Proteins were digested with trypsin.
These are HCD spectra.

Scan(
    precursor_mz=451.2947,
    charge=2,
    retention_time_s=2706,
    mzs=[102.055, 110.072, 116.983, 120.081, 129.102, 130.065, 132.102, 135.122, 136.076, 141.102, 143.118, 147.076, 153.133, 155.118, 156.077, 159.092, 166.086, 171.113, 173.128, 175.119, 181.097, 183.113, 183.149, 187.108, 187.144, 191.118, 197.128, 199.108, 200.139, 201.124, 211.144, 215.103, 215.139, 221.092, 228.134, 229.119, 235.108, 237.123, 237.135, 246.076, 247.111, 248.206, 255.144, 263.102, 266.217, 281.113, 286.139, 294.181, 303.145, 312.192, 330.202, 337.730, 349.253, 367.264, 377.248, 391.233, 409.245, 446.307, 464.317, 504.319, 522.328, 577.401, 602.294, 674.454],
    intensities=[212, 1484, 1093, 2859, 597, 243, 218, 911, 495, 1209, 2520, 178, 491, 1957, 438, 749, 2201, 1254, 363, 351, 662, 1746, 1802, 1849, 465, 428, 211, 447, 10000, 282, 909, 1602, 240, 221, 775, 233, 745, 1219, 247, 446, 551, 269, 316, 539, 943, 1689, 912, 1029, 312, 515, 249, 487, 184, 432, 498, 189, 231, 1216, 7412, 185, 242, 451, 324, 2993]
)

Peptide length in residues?
Residue count: 8.

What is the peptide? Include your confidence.
NIPIPTLK[Label:13C(6)], 99%

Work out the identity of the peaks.
135.122 [y1-H2O] | 153.133 [y1] | 200.139 [a2] | 228.134 [b2] | 248.206 [y2-H2O] | 266.217 [y2] | 294.181 [internal IPT-H2O] | 312.192 [internal IPT] | 337.730 [y6²⁺] | 349.253 [y3-H2O] | 367.264 [y3] | 409.245 [internal PIPT] | 446.307 [y4-H2O] | 464.317 [y4] | 522.328 [internal PIPTL] | 577.401 [y5] | 674.454 [y6]

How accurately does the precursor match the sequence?
The m/z should be 451.2943 in theory, so the error is +1.0 ppm.

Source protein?
Tropomodulin-1 (Tmod1, P49813), residues 207 to 214; the same sequence is also encoded elsewhere (other genes: 2).